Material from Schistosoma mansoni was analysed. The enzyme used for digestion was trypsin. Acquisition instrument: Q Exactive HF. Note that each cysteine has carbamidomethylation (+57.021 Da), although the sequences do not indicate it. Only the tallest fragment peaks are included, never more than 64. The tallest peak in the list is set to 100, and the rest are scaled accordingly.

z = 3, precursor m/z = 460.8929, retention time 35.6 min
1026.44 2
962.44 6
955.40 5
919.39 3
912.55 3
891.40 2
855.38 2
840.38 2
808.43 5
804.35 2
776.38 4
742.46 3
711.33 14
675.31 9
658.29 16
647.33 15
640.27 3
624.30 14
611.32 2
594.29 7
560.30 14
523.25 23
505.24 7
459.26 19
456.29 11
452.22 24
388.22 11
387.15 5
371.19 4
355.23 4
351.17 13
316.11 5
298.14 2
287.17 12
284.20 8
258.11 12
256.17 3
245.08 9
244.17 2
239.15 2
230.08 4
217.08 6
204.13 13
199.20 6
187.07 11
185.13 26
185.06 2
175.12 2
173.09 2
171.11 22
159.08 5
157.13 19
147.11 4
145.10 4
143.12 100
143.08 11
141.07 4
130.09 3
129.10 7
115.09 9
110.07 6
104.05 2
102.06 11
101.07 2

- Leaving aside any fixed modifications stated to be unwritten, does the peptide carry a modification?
  Yes. Modification list: oxidation on M12.

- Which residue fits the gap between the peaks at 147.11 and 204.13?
  With a residue mass of 57.02, glycine (G) matches the gap of 57.02.

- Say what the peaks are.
  147.11 y1 +K, 204.13 y2 +G, 351.17 y3 +M(+15.99), 452.22 y4 +T, 523.25 y5 +A, 624.30 y6 +T, 711.33 y7 +S, 840.38 y8 +E, 955.40 y9 +D, 1026.44 y10 +A, 171.11 b2 +GI, 284.20 b3 +L, 355.23 b4 +A, 129.10 y1-H2O, 130.09 y1-NH3, 287.17 y3-CH4SO, 388.22 y4-CH4SO, 459.26 y5-CH4SO, 505.24 y5-H2O, 560.30 y6-CH4SO, 647.33 y7-CH4SO, 776.38 y8-CH4SO, 891.40 y9-CH4SO, 962.44 y10-CH4SO, 143.12 a2, 115.09 int. AA-CO, 143.08 int. AA, 145.10 int. TA-CO, 157.13 int. LA-CO, 159.08 int. AD-CO, 173.09 int. TA, 185.13 int. LA, 187.07 int. AD, 217.08 int. ES, 245.08 int. DE, 256.17 int. LAA, 258.11 int. AAD, 316.11 int. ADE, 371.19 int. LAAD, 387.15 int. AADE, 102.06 Imm-E, 104.05 Imm-M

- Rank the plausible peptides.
  GILAADESTATM(+15.99)GK
Reliability: very high
Not ruled out: none

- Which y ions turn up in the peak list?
  y1, y2, y3, y4, y5, y6, y7, y8, y9 and y10.